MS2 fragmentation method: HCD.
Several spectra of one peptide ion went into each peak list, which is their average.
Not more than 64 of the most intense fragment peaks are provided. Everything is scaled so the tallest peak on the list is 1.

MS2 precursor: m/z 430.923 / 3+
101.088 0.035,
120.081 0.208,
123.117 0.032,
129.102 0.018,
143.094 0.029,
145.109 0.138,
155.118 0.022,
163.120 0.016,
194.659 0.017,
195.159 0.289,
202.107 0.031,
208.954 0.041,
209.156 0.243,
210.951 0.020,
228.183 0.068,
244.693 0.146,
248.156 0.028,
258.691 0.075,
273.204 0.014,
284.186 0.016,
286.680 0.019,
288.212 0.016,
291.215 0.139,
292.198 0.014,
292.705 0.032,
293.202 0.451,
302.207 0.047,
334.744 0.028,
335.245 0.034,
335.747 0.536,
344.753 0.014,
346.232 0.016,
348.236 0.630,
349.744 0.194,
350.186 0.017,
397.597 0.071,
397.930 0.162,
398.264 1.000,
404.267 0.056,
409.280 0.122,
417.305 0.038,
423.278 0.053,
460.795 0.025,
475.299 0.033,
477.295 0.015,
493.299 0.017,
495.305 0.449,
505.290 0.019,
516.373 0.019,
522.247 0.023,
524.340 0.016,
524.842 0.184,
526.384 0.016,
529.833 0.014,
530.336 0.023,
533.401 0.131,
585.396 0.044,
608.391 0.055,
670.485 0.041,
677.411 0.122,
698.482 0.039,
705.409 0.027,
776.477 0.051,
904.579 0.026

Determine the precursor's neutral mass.
The expression (m/z − 1.00728) × 3 evaluates to 1289.747 Da.

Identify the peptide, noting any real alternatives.
(itraq4)-K(itraq4)VS(ph)IFGK(itraq4) (prob. 99%)

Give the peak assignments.
- Imm-F, 120.081
- tag ion, 145.109
- b1²⁺, 209.156
- y3²⁺, 248.156
- b2²⁺, 258.691
- y1-H2O, 273.204
- y1, 291.215
- b3-H3PO4²⁺, 293.202
- y2, 348.236
- b4-H3PO4²⁺, 349.744
- precursor-H3PO4³⁺, 398.264
- b1, 417.305
- b5-H3PO4²⁺, 423.278
- y3-H2O, 477.295
- y3, 495.305
- b2, 516.373
- b3-H3PO4, 585.396
- y4, 608.391
- y5-H3PO4, 677.411
- b4-H3PO4, 698.482
- y6-H3PO4, 776.477

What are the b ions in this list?
b1 and b2.

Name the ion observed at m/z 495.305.
That's y3 at m/z 495.305, in other words the last 3 residues (FGK), charge 1+.

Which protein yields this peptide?
Kinetochore protein NDC80 homolog (Ndc80, Q9D0F1), residues 53 to 59.